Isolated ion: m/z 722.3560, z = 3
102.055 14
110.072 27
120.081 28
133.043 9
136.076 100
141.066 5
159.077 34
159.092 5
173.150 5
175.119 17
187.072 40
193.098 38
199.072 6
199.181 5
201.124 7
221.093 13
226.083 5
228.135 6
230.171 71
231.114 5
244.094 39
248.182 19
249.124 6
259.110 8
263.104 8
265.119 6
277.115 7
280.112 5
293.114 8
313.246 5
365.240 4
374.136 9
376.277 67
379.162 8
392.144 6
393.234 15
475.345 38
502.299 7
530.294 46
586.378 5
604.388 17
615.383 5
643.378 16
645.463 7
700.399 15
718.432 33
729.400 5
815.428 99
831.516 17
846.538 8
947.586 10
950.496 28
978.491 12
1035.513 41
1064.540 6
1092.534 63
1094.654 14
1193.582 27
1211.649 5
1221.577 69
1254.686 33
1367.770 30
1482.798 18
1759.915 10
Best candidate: DAGYEFDIC(cam)FTSVQK(tmt)R (confident, 99%)
Calculated monoisotopic mass: 2164.0462 Da | Mass error: -0.0 ppm | Bonds covered: 9 of 15 | From protein: Phosphoglycerate mutase 1 (PGAM1, P18669) | Position in protein: 47-62 | Species: Homo sapiens | Observed mass: 2164.046 Da | Order not fixed by the main ion series: D1-A2, Y4-F6, S12-K15
Fragment assignments: imm(E) 102.055, imm(F) 120.081, imm(C(cam)) 133.043, imm(Y) 136.076, a2 159.077, y1 175.119, b2 187.072, b3-18 226.083, intact tag 230.171, b3 244.094, internal-EFD-18 374.136, internal-EFD 392.144, y5 846.538, y6 947.586, y7 1094.654, y8 1254.686, y9 1367.770, y10 1482.798

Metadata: Biological source: Homo sapiens. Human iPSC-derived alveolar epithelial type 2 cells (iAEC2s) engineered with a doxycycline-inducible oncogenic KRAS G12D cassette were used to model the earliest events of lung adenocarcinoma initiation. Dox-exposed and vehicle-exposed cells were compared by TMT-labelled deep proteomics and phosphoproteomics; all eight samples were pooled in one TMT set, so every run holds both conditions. Digestion: trypsin. Acquisition instrument: Q Exactive HF-X. Fragment peaks have been charge-reduced to 1+ wherever their charge could be determined.